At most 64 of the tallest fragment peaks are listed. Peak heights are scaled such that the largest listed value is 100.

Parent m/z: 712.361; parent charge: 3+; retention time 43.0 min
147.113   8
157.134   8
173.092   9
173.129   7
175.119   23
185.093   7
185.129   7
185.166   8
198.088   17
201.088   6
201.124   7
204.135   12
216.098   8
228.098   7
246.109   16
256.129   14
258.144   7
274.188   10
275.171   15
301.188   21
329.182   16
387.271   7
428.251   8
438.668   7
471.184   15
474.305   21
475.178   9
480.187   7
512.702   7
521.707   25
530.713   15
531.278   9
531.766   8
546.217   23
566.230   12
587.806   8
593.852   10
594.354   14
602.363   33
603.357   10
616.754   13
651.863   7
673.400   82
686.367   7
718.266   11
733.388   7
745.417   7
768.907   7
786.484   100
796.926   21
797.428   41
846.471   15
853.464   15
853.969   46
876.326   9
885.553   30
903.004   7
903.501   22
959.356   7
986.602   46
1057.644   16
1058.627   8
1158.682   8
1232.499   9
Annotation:
mz,ion
175.12,y1
274.19,y2
387.27,y3
474.31,y4
602.36,y5
673.40,y6
786.48,y7
885.55,y8
986.60,y9
1057.64,y10
1158.68,y11
246.11,b2
475.18,b4
546.22,b5
718.27,b7
876.33,b9
228.10,b2-H2O
1232.50,b13-H2O
157.13,internal-LA-CO
173.09,internal-TA
173.13,internal-TV-CO
185.13,internal-LA
198.09,internal-QS-H2O
201.12,internal-TV
216.10,internal-QS
329.18,internal-QSI
428.25,internal-QSIV
Proposed peptides:
1. (cam)-TSDNAGDGTTTATVLAQSIVR - leaning
Neutral mass: 2134.061 Da

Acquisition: Species of origin: Burkholderia sp. H5.7(2011). Conditions of this sample: strain: SRS-46; genome: SAMN08567954; material: cells; treatment: untreated (no uranium); dose: 0 µM uranium; time: 1 day; medium: 4 M medium with 0.04% yeast extract. enzyme=trypsin. Source instrument: Q Exactive.